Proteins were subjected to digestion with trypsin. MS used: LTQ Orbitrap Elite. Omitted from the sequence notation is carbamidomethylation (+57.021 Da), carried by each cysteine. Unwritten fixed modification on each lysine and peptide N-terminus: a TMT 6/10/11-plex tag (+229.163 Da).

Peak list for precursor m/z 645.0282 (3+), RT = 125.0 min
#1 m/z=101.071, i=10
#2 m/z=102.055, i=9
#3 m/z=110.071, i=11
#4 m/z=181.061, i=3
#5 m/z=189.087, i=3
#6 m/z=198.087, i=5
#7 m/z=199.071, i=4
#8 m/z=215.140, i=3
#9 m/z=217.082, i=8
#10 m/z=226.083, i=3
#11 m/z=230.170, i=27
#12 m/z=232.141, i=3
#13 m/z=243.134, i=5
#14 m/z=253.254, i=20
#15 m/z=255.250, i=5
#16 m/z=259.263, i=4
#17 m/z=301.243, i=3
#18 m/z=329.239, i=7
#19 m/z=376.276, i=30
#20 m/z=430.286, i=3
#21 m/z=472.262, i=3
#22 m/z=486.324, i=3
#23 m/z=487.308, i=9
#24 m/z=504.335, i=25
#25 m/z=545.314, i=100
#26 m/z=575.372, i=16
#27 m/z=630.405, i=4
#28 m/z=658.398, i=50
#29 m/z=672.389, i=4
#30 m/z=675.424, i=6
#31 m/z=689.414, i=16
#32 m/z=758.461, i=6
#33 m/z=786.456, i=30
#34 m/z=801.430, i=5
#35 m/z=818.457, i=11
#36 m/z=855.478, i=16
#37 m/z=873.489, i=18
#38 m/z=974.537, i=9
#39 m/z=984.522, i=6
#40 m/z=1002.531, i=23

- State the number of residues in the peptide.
  The peptide is 13 residues long.

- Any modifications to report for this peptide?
  Nope.

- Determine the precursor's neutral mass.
  1932.063 Da, i.e. (m/z − 1.00728) × 3.

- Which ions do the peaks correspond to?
  376.276 -> y1; 504.335 -> y2; 575.372 -> y3; 689.414 -> y4; 818.457 -> y5; 329.239 -> b1; 430.286 -> b2; 545.314 -> b3; 658.398 -> b4; 786.456 -> b5; 873.489 -> b6; 1002.531 -> b7; 486.324 -> y2-H2O; 487.308 -> y2-NH3; 672.389 -> y4-NH3; 801.430 -> y5-NH3; 855.478 -> b6-H2O; 984.522 -> b7-H2O; 301.243 -> a1; 630.405 -> a4; 758.461 -> a5; 974.537 -> a7; 189.087 -> int TD-CO; 199.071 -> int TD-H2O; 215.140 -> int EL-CO; 217.082 -> int TD; 243.134 -> int EL; 101.071 -> imm(Q); 102.055 -> imm(E); 230.170 -> intact tag

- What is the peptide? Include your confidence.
  VTDLQSELENAQK
Confidence: secure